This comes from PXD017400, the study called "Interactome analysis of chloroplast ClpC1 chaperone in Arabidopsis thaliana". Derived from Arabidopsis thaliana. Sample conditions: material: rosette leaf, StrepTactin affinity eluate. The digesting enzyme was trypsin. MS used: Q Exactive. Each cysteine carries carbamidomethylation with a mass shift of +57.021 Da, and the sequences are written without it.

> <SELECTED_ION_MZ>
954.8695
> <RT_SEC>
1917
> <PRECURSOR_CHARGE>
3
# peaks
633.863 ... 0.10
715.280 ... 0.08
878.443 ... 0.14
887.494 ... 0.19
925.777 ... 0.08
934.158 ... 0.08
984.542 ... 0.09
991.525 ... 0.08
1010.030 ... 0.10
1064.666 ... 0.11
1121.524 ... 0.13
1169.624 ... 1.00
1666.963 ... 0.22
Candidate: ILRPGLAITEMAVSQLPGQPSAVWTVK (confidence 60%); or something else (confidence 40%)
Peak assignments: 1169.624 (y11), 887.494 (y8), 1064.666 (b10), 633.863 (b12++)